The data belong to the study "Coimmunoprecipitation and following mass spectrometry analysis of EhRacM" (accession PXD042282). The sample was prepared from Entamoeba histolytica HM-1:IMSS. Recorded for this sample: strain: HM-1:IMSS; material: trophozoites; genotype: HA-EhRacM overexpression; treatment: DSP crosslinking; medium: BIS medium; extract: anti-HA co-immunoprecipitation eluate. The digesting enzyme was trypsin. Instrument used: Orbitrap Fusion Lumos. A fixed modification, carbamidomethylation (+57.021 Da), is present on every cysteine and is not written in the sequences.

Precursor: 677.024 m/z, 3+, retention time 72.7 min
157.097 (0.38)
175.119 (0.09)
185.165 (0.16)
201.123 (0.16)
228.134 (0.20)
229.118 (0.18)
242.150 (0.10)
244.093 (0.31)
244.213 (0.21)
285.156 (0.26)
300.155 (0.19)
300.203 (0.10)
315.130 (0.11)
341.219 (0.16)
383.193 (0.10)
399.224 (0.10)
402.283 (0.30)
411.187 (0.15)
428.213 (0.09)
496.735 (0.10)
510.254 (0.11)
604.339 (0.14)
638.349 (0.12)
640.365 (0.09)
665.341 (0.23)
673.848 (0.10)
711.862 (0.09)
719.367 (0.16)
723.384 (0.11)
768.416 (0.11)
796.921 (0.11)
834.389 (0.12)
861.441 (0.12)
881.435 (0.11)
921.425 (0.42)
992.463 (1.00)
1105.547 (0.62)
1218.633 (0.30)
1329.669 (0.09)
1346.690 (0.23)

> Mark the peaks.
y3 = 402.283, y5 = 604.339, y6 = 719.367, y7 = 834.389, y8 = 921.425, y9 = 992.463, y9^2 = 496.735, y10 = 1105.547, y11 = 1218.633, y12 = 1346.690, y12^2 = 673.848, y13^2 = 723.384, b2 = 157.097, b3 = 285.156, y12-NH3 = 1329.669, y12-NH3^2 = 665.341, int DL-CO = 201.123, int VQ = 228.134, int DL = 229.118, int QL = 242.150, int ADL = 300.155, int QAD = 315.130, int LVQ = 341.219, int ADLV = 399.224, int QADL = 428.213

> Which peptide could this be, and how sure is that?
{"GVQADLVQLIASDDSDVRK": "very strong, 99%"}